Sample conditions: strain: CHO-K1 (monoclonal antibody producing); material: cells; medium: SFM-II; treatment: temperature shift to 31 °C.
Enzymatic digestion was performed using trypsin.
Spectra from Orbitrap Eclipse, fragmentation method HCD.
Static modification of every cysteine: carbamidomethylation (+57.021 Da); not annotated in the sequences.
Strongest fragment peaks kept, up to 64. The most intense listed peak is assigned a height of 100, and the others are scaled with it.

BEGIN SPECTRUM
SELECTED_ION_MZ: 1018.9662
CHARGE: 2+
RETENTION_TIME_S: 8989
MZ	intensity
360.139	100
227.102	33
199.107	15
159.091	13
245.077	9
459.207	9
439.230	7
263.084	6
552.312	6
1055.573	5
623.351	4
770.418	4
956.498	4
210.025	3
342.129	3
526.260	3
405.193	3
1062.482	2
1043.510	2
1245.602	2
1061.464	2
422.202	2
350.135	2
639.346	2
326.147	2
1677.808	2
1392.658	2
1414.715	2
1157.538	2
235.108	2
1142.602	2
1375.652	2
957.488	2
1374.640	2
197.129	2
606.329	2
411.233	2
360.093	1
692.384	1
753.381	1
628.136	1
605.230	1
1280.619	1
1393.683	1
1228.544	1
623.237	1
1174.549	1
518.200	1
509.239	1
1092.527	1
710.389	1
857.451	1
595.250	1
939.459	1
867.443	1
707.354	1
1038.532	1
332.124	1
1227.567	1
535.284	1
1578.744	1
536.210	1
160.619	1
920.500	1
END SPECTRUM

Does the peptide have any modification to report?
Negative.

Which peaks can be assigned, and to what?
y(2) (263.084); y(3) (360.139); y(4) (459.207); y(13) (1414.715); b(3) (350.135); b(4) (536.210); b(5) (623.237); b(10) (1061.464); b(11) (1174.549); b(12) (1245.602); b(13) (1392.658); b(14) (1578.744); b(15) (1677.808); y(2)-18 (245.077); y(3)-18 (342.129); b(3)-18 (332.124); b(4)-18 (518.200); b(5)-18 (605.230); b(11)-17 (1157.538); b(12)-18 (1227.567); b(12)-17 (1228.544); b(13)-18 (1374.640); b(13)-17 (1375.652); a(2) (235.108); a(5) (595.250); internal VP (197.129); internal PE-28 (199.107); internal PE (227.102); internal PGGN (326.147); internal AFW (405.193); internal PGGNI (439.230); internal PGGNII (552.312); Imm-W (159.091)

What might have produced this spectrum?
DFSWSPGGNIIAFWVPED
Match confidence: near certain